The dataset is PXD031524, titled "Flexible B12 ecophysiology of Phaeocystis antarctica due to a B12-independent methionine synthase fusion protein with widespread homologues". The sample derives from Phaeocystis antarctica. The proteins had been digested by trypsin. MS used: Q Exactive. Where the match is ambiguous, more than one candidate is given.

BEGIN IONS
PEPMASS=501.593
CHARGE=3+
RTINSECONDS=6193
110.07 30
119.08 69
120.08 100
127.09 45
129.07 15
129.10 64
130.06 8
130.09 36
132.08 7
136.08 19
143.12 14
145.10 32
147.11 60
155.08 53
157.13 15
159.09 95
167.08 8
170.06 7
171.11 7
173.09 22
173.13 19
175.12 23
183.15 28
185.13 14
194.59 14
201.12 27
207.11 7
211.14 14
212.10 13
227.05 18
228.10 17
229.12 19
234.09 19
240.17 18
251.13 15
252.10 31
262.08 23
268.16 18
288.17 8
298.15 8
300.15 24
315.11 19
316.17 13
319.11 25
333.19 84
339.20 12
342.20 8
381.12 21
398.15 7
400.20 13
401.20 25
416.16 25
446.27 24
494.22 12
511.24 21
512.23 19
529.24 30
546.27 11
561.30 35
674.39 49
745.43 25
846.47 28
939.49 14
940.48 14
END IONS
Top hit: TC[+57.0215]GPLQTALDLWK (almost certain)
Calculated mass: 1501.7599 Da
Matched intensity: 46%
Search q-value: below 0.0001
Source protein: Ribulose bisphosphate carboxylase large chain (rbcL, G9FID8)
Protein's organism: Phaeocystis antarctica
Observed mass: 1501.757 Da
Order taken from the database: T1-C2
Annotated peaks: y1-H2O (129.10) | y1-NH3 (130.09) | y1 (147.11) | W immonium (159.09) | a2 (234.09) | b2 (262.08) | internal GPL (268.16) | internal C[+57.0215]GP (315.11) | y2-NH3 (316.17) | b3 (319.11) | y2 (333.19) | internal PLQ (339.20) | internal LDL (342.20) | b4-H2O (398.15) | internal TALD (401.20) | b4 (416.16) | y3 (446.27) | b5-H2O (511.24) | b5 (529.24) | y4 (561.30) | y5 (674.39) | y6 (745.43) | y7 (846.47)